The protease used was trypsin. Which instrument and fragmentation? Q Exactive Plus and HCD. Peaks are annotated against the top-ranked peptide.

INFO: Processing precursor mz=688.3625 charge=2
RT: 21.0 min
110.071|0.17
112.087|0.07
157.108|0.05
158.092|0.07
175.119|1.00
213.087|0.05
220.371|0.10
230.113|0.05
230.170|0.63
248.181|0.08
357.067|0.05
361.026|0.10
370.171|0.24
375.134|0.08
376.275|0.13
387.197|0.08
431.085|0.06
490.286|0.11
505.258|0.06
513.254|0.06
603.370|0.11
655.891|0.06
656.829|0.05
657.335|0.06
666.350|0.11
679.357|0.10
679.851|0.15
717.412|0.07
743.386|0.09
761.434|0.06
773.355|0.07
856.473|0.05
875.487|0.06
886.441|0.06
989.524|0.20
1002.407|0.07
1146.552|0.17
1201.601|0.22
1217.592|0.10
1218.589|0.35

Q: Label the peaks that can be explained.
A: 175.119 (y(1) +R); 387.197 (y(3) +PD); 773.355 (y(7)); 886.441 (y(8) +L); 490.286 (b(2) +(tmt)-PY); 603.370 (b(3) +L); 717.412 (b(4) +N); 875.487 (b(6) +TG); 989.524 (b(7) +N); 1201.601 (b(9) +PD); 157.108 (y(1)-H2O); 158.092 (y(1)-NH3); 370.171 (y(3)-NH3); 679.357 (parent-H2O++); 679.851 (parent-NH3++); 213.087 (int. PD); 112.087 (imm R-NH3); 230.170 (tag ion)

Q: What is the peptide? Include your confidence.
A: (tmt)-PYLNTGNPDR
Certainty: very high

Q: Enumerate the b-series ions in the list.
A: b2, b3, b4, b6, b7 and b9.

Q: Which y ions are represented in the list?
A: y1, y3, y7 and y8.

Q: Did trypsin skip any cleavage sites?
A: There are none.